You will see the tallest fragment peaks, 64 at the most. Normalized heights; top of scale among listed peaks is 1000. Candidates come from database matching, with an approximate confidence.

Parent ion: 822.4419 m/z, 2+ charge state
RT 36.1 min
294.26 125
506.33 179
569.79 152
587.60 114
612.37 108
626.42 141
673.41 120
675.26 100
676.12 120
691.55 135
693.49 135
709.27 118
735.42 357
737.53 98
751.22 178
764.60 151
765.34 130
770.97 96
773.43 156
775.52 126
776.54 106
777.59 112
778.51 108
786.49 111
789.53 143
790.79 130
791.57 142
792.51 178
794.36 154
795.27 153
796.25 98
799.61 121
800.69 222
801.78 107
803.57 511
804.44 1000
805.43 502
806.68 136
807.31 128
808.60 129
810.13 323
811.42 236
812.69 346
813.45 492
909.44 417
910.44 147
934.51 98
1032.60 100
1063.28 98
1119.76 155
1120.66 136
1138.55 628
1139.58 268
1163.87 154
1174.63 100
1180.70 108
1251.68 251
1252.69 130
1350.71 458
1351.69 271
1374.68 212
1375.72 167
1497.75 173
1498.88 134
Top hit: IRPAVQEDGGDIVFK
ID confidence: 99%
Molecular formula: C73H118N20O23
Calculated mass: 1642.8679 Da
Bonds covered: 7 of 14
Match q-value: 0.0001
Protein: Scaffold protein Nfu/NifU N-terminal domain-containing protein (CHLRE_12g504150v5, A0A2K3D318)
Location: 189-203
Measured neutral mass: 1642.869 Da
Stretches of unproven order: I1-R2, P3-E7, G9-D11
Marked peaks:
294.26,y2
506.33,y4
569.79,b11^2
626.42,b12^2
735.42,y7
794.36,b7
813.45,parent-H2O^2
909.44,b8
910.44,b8 13C
1138.55,b11
1139.58,b11 13C
1251.68,b12
1252.69,b12 13C
1350.71,b13
1351.69,b13 13C
1374.68,y13
1375.72,y13 13C
1497.75,b14
1498.88,b14 13C

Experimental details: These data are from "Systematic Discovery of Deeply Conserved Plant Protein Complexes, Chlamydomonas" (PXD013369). Organism of origin: Chlamydomonas reinhardtii. Co-fractionation mass spectrometry (CF-MS) of Chlamydomonas reinhardtii native protein extracts, used to find conserved plant protein complexes. Whole-organism extract of strain UTEX 90 was separated by size exclusion and by ion exchange chromatography. An attempted nuclear extract of the cell-wall-less strain UTEX 2337 was separated by size exclusion. Each fraction was analysed by LC-MS/MS. Recorded for this sample: run type: fraction series; material: whole cells; fraction: 50. Cleavage enzyme: trypsin. Fragmentation by CID. Fragment masses are of low resolution, good to about 0.5 m/z.